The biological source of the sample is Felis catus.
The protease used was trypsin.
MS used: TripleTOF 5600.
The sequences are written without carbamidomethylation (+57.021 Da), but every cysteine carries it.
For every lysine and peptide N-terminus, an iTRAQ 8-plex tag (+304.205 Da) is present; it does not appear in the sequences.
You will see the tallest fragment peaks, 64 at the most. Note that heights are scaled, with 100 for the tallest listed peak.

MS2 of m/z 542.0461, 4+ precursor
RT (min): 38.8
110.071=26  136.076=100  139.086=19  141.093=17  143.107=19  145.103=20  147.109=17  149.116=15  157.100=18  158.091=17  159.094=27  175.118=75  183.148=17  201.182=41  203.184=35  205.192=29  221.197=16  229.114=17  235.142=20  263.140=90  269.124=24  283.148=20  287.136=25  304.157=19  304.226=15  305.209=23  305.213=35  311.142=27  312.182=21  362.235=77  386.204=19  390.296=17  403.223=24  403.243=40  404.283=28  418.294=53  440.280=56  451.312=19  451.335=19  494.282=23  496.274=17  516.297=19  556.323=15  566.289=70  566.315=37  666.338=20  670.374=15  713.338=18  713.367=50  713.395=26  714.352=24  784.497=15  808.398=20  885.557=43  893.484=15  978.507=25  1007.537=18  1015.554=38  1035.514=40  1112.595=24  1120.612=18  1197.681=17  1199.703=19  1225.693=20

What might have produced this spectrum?
  GPGVDREPINLFYVER (99%)

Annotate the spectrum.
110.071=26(none)  136.076=100(immonium Y)  139.086=19(none)  141.093=17(none)  143.107=19(none)  145.103=20(none)  147.109=17(none)  149.116=15(none)  157.100=18(none)  158.091=17(y1-17)  159.094=27(none)  175.118=75(y1)  183.148=17(none)  201.182=41(none)  203.184=35(none)  205.192=29(none)  221.197=16(none)  229.114=17(none)  235.142=20(none)  263.140=90(none)  269.124=24(none)  283.148=20(none)  287.136=25(y2-17)  304.157=19(y2)  304.226=15(none)  305.209=23(none)  305.213=35(cleaved tag)  311.142=27(none)  312.182=21(none)  362.235=77(b1)  386.204=19(y3-17)  390.296=17(none)  403.223=24(y3)  403.243=40(none)  404.283=28(none)  418.294=53(none)  440.280=56(none)  451.312=19(none)  451.335=19(none)  494.282=23(none)  496.274=17(none)  516.297=19(none)  556.323=15(none)  566.289=70(y4)  566.315=37(none)  666.338=20(none)  670.374=15(b10(2+))  713.338=18(none)  713.367=50(y5)  713.395=26(none)  714.352=24(none)  784.497=15(none)  808.398=20(none)  885.557=43(none)  893.484=15(y15-18(2+))  978.507=25(none)  1007.537=18(none)  1015.554=38(b7)  1035.514=40(none)  1112.595=24(b8)  1120.612=18(none)  1197.681=17(a9)  1199.703=19(none)  1225.693=20(b9)

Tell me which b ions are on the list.
b1, b7, b8, b9 and b10.

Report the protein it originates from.
Cadherin domain-containing protein (DSC2, A0ABI7X752), residues 175 to 190.

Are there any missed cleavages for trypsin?
The number of missed sites is 1: after R6.

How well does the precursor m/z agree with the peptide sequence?
Error -1.4 ppm vs. calculated m/z 542.0469.